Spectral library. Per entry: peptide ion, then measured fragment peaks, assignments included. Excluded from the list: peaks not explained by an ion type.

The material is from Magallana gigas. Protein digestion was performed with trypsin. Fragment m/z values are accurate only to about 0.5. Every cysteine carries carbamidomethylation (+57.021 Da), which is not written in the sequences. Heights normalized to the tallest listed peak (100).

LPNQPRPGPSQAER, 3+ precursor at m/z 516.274
453.26 5 b4
478.79 100 y13+++
547.95 48 y10++
611.99 12 y11++
669.01 42 y12++
717.56 21 y13++
Conf.: 99%

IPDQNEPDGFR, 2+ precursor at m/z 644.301
379.32 16 y3
587.91 100 y10++
591.31 29 y5
592.32 9 y5 isotope
635.50 33 parent-H2O++
697.34 9 b6
720.40 5 y6
834.40 10 y7
909.43 15 b8
910.39 5 b8 isotope
962.41 5 y8
1060.36 5 y9-NH3
1077.44 9 y9
1078.42 5 y9 isotope
Conf.: 99%

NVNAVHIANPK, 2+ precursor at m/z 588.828
186.09 12 a2
214.15 8 b2
244.23 14 y2
358.35 13 y3
399.34 19 b4
429.36 17 y4
482.47 74 y9++
498.34 11 b5
531.96 16 y10++
542.37 17 y5
580.19 100 parent-H2O++
635.40 12 b6
679.46 68 y6
680.45 18 y6 isotope
778.51 35 y7
779.51 9 y7 isotope
819.50 18 b8
849.53 22 y8
933.51 27 b9
934.51 12 b9 isotope
963.57 54 y9
964.53 20 y9 isotope
Conf.: 99%